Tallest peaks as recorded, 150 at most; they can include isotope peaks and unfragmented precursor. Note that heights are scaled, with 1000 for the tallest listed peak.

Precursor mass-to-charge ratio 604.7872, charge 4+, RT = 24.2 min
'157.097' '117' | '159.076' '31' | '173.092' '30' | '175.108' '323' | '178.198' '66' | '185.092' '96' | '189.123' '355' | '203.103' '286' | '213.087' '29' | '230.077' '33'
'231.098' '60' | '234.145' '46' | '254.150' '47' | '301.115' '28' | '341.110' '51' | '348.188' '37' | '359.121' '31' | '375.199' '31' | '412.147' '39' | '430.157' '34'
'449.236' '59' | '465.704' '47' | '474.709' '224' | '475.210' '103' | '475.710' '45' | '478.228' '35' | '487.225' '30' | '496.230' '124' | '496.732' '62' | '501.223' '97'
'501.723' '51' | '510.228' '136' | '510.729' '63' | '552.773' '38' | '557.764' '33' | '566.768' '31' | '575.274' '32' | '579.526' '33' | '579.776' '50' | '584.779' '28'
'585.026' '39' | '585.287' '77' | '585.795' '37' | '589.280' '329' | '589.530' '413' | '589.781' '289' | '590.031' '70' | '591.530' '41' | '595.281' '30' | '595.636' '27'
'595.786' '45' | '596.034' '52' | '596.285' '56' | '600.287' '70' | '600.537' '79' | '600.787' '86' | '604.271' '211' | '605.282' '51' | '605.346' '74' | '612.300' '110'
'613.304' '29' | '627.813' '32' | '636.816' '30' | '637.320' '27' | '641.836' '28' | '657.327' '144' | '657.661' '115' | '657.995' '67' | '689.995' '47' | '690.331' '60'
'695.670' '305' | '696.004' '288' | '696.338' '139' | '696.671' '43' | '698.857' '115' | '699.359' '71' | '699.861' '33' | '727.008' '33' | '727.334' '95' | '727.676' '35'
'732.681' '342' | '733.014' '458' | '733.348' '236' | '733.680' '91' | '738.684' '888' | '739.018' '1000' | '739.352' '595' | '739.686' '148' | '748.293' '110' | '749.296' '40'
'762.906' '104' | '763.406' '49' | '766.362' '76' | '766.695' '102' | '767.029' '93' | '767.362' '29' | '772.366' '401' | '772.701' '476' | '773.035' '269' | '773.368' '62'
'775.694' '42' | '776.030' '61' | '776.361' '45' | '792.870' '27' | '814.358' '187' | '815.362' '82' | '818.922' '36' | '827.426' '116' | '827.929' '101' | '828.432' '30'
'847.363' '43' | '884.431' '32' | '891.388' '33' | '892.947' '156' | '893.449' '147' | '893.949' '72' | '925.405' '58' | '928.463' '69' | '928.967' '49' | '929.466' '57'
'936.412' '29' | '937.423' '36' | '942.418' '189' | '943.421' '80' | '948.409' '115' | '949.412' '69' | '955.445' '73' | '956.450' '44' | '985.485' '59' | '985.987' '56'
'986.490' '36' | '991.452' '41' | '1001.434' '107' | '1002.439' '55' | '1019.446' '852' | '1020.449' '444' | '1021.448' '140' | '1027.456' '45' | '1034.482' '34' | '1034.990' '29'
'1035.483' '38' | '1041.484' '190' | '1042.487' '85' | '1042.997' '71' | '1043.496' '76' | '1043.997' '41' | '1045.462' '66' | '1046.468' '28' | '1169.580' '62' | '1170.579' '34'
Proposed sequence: TTEDNAMEKNIKVQSDYTNSK
How sure: 99%
Mods: none | Share of listed intensity explained: 52% | Organism: Physcomitrium patens | Measured neutral mass: 2415.120 Da | Residues the ladder does not order: S15-D16, S20-K21
Ions assigned:
739.018 y19³⁺ 13C
738.684 y19³⁺
739.352 y19³⁺ 13C2
772.701 y20³⁺ 13C
772.366 y20³⁺
175.108 a2
695.670 y18³⁺
696.004 y18³⁺ 13C
203.103 b2
773.035 y20³⁺ 13C2
1041.484 y9
942.418 y8
814.358 y7
892.947 y15²⁺
739.686 y19³⁺ 13C3
893.449 y15²⁺ 13C
657.327 y17³⁺
696.338 y18³⁺ 13C2
827.426 y14²⁺
698.857 y12²⁺
657.661 y17³⁺ 13C
612.300 y5
762.906 y13²⁺
827.929 y14²⁺ 13C
185.092 b2-H2O
600.787 precursor-NH3⁴⁺ 13C
1042.487 y9 13C
815.362 y7 13C
943.421 y8 13C
600.537 precursor-NH3⁴⁺
1043.496 y9 13C2
893.949 y15²⁺ 13C2
699.359 y12²⁺ 13C
600.287 precursor-H2O⁴⁺
928.463 y16²⁺
657.995 y17³⁺ 13C2
1169.580 y10
773.368 y20³⁺ 13C3
231.098 int TE
449.236 y4
985.485 y17²⁺
929.466 y16²⁺ 13C2
985.987 y17²⁺ 13C
341.110 int EDN-H2O
579.776 y20⁴⁺ 13C
763.406 y13²⁺ 13C
928.967 y16²⁺ 13C
234.145 y2
696.671 y18³⁺ 13C3
1035.483 y18-NH3²⁺ 13C2
348.188 y3
986.490 y17²⁺ 13C2
1170.579 y10 13C
430.157 int EDNA
1034.482 y18-NH3²⁺
699.861 y12²⁺ 13C2
579.526 y20⁴⁺
230.077 int DN
884.431 y15-NH3²⁺
359.121 int EDN
828.432 y14²⁺ 13C2
213.087 int TE-H2O
613.304 y5 13C
1034.990 y18-NH3²⁺ 13C
641.836 y11²⁺
301.115 int DNA
595.636 y15³⁺

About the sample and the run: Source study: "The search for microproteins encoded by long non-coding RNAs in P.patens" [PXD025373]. The origin of the sample is Physcomitrium patens. Sample details: material: gametophore; extract: endogenous peptides. A protease was not used on the sample before the peptides were measured. Measured on Q Exactive HF (HCD).